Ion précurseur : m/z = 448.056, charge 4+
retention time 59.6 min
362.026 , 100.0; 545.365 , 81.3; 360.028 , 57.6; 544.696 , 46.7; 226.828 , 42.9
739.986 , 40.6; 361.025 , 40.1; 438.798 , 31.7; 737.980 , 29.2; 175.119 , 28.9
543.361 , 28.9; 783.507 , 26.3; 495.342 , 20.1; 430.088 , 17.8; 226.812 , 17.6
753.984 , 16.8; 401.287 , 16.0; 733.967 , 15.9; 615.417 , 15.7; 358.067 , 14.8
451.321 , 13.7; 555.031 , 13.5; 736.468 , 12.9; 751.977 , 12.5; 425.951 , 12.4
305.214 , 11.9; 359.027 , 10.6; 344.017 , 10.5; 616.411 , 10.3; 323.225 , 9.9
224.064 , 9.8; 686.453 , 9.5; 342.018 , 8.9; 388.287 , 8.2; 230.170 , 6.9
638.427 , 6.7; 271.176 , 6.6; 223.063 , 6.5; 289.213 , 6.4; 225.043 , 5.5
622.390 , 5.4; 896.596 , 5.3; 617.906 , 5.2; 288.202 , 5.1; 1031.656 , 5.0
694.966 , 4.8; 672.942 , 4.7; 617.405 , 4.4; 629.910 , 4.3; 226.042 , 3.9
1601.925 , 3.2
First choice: [TMTpro]-RK[TMTpro]LPATIILR
Reliability: 99%
Mods: a TMTpro tag on the N-terminus and a TMTpro tag on K2 | Theoretical neutral mass: 1788.1959 Da | Explained intensity: 22% | Bond coverage: 8 of 9 | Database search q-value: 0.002 | Residues the ladder does not order: R1-K2
Fragment matches: 175.119 (y1); 271.176 (y2-NH3); 288.202 (y2); 305.214 (cleaved tag); 401.287 (y3); 425.951 (b6^3+); 438.798 (b2-NH3^2+); 495.342 (b3-NH3^2+); 615.417 (y5); 629.910 (b6-NH3^2+); 638.427 (b6^2+); 686.453 (y6); 694.966 (b7^2+); 783.507 (y7); 896.596 (y8)

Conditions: Protease: trypsin. For these measurements the instrument was Orbitrap Fusion Lumos.